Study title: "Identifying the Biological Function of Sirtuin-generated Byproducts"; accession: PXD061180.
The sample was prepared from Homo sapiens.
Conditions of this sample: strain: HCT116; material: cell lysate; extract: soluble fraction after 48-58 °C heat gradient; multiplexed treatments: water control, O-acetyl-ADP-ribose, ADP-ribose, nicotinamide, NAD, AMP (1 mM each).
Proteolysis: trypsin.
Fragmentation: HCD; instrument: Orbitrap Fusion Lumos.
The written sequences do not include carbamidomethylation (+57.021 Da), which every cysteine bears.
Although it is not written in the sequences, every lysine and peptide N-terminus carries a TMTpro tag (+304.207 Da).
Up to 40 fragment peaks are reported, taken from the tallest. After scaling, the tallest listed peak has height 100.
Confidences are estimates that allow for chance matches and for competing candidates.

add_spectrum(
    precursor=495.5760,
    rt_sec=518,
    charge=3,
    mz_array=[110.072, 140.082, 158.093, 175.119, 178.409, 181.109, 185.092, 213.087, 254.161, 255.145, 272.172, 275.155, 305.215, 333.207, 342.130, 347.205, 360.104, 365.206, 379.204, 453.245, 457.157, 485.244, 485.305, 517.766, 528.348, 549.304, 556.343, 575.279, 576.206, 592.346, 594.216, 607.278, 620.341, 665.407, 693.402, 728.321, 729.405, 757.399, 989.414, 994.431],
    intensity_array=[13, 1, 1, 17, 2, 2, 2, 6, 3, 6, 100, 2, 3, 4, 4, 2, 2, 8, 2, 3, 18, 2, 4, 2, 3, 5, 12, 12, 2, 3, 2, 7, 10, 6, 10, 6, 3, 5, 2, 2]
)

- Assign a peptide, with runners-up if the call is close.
  PM[Oxidation]AHPDEDPR
Reliability: near certain
Runners-up: -

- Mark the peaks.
  imm H	110.072
y1-NH3	158.093
y1	175.119
internal PD-CO	185.092
internal PD	213.087
y2-H2O	254.161
y2-NH3	255.145
y2	272.172
intact tag	305.215
internal PDE	342.130
internal DED	360.104
b4++	379.204
internal PDED	457.157
b6++	485.244
b2-CH4SO	485.305
b2	549.304
b3-CH4SO	556.343
a3	592.346
b8++	607.278
b3	620.341
b4-CH4SO	693.402
y6	728.321
a4	729.405
b4	757.399

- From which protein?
  BRISC complex subunit Abraxas 2 (ABRAXAS2, Q15018), residues 399 to 408.

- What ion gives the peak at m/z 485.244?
  mz=485.244; ion=b6++; description=the first 6 residues (PMAHPD), charge 2+